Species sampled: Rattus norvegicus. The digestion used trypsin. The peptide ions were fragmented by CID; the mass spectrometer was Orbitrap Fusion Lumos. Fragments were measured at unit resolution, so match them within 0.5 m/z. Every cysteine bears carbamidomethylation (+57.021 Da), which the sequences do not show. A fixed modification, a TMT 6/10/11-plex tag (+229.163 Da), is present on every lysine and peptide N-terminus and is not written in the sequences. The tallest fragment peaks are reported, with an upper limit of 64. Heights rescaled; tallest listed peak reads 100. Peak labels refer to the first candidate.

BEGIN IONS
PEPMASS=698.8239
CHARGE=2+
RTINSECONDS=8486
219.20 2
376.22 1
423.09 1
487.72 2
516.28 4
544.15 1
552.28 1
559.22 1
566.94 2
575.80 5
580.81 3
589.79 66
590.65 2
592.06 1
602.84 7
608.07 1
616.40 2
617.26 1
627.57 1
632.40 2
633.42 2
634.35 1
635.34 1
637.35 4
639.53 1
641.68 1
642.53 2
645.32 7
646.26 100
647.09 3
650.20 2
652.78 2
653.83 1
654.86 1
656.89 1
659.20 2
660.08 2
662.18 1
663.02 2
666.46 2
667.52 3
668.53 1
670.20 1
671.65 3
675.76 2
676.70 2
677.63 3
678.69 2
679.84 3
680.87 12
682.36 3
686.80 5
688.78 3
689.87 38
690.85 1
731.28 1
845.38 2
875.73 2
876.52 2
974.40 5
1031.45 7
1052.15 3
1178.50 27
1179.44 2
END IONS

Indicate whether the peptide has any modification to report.
Negative.

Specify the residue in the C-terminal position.
S (serine).

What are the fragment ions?
219.20 -> y2+; 689.87 -> prec-H2O++; 845.38 -> b6+; 974.40 -> b7+; 1031.45 -> b8+; 1178.50 -> b9+; 1179.44 -> b9+ isotope

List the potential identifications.
EAGEDNEGFLS, 0.98